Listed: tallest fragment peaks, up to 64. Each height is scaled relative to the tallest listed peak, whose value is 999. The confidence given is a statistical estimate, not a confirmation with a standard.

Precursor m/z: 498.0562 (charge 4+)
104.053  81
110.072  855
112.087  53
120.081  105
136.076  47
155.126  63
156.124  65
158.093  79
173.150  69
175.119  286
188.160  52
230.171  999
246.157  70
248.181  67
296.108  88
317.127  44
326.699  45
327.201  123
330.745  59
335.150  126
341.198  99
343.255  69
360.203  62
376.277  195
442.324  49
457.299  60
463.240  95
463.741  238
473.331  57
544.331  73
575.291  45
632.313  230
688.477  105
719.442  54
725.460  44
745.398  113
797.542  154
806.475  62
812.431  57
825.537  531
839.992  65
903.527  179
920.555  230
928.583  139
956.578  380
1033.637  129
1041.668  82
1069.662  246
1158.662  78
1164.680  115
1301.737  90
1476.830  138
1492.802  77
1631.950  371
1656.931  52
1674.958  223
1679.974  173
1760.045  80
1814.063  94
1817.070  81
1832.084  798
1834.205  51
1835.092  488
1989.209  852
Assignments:
- y1, 376.277
- y6, 920.555
- y7, 1033.637
- y8, 1164.680
- y9, 1301.737
- b2, 688.477
- b3, 825.537
- b4, 956.578
- b5, 1069.662
- y4-NH3, 719.442
- y5-NH3, 806.475
- y6-NH3, 903.527
- a3, 797.542
- a4, 928.583
- a5, 1041.668
- precursor, 1989.209
- immonium M, 104.053
- immonium H, 110.072
- immonium R-NH3, 112.087
- immonium F, 120.081
- whole tag, 230.171
Interpretation: [TMT6plex]-TK[TMT6plex]HMLPSGFRK[TMT6plex] [very high]
Mods: a TMT 6/10/11-plex tag on the N-terminus, a TMT 6/10/11-plex tag on K2 and a TMT 6/10/11-plex tag on K11
Formula: C82[13C]12H156N21[15N]3O20S
Organism: Homo sapiens
Order not fixed by the main ion series: T1-K2, P6-R10

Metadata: Sample species: Homo sapiens. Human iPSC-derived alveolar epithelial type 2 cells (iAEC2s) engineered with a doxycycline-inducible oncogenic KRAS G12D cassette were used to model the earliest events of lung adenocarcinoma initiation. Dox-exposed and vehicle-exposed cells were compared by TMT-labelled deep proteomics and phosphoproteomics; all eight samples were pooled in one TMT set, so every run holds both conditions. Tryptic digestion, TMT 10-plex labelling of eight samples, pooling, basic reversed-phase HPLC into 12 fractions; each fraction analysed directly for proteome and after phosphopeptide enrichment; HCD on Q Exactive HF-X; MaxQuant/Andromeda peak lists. Sample details: strain: iPSC line with NKX2-1 GFP and SFTPC tdTomato reporters; material: iPSC-derived alveolar epithelial type 2 cells; genotype: doxycycline-inducible KRAS G12D in AAVS1; extract: whole proteome; tmt mix: doxycycline vs vehicle. Proteolysis: trypsin. Instrument: Q Exactive HF-X. Processing: isotope clusters collapsed and converted to charge 1; other peaks left as measured.